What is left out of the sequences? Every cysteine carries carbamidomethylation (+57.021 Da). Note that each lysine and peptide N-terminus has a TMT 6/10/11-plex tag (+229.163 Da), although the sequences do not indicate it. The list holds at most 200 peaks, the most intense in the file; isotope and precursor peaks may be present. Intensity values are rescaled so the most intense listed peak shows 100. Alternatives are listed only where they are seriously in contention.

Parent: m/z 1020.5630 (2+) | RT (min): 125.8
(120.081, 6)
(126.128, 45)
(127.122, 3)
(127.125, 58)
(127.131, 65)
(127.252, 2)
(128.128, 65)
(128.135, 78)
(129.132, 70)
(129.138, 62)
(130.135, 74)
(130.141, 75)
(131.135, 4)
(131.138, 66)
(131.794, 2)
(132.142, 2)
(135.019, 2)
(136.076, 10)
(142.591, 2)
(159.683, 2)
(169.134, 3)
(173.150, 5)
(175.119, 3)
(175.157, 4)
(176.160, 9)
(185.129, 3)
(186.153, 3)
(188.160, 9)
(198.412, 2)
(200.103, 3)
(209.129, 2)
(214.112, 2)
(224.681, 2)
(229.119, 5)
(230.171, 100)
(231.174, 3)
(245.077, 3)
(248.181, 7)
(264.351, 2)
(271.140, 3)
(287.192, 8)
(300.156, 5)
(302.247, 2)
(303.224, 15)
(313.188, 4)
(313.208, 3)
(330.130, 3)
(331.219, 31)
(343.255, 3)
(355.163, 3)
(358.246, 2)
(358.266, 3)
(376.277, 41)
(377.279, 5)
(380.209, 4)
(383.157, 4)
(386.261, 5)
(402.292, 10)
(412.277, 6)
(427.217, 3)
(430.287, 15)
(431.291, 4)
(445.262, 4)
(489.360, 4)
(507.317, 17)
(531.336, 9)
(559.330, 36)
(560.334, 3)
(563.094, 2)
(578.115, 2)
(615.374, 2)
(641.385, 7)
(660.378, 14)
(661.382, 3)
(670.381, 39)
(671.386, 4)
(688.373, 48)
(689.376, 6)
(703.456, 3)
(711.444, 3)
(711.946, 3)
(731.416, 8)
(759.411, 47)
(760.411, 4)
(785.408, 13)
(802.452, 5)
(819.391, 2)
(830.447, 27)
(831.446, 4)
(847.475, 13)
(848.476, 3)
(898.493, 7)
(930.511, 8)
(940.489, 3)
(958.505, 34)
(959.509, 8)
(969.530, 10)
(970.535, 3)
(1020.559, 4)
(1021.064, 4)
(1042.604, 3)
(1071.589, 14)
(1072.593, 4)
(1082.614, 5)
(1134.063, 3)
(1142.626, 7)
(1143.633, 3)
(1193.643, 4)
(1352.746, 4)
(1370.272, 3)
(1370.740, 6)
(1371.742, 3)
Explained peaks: y1 +K (376.277); y2 +M (507.317); y3 +Y (670.381); y4 +D (785.408); y5 +L (898.493); y6 +A (969.530); y7 +L (1082.614); y10 +AAQ (1352.746); b1 +T (331.219); b2 +V (430.287); b3 +E (559.330); b4 +E (688.373); b5 +A (759.411); b6 +A (830.447); b7 +Q (958.505); b8 +L (1071.589); b9 +A (1142.626); b11 +LD (1370.740); y1-H2O (358.266); y8-NH3 (1193.643); b2-H2O (412.277); b7-H2O (940.489); a1 (303.224); a2 (402.292); a3 (531.336); a4 (660.378); a5 (731.416); a6 (802.452); a7 (930.511); parent 2+ (1020.559); int(LA) (185.129); int(AQ) (200.103); int(VE) (229.119); int(AAQ) (271.140); int(ALD) (300.156); int(AQL) (313.188); int(EEA) (330.130); imm. Y (136.076); tag ion (230.171); reporter ion (126.128); reporter ion (127.122); reporter ion (127.125); reporter ion (127.131); reporter ion (128.128); reporter ion (128.135); reporter ion (129.132); reporter ion (129.138); reporter ion (130.135); reporter ion (130.141); reporter ion (131.135); reporter ion (131.138); reporter ion isotope (132.142); tag ion isotope (231.174); y1 isotope (377.279); b2 isotope (431.291); b3 isotope (560.334); a4 isotope (661.382); y3 isotope (671.386); b4 isotope (689.376); b5 isotope (760.411); b6 isotope (831.446); b7 isotope (959.509); y6 isotope (970.535); parent 2+ isotope (1021.064); b8 isotope (1072.593); b9 isotope (1143.633); b11 isotope (1371.742)
Candidate peptides:
1) TVEEAAQLALDYMK (prob. 99%)
Precursor mass error: +4.9 ppm
Share of listed intensity explained: 89%
Bonds covered: 13 of 13
Source protein: Isoaspartyl peptidase/L-asparaginase (Asrgl1, Q8C0M9)
Residues the ladder does not order: none

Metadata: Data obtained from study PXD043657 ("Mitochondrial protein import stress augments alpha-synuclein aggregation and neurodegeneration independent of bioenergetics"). The specimen is from Mus musculus. Sample conditions: material: spinal cord, Triton X-100 insoluble fraction; extract: 0.5% Triton X-100 insoluble fraction. Proteins were cut into peptides with trypsin. The measurements were made on Orbitrap Fusion Lumos.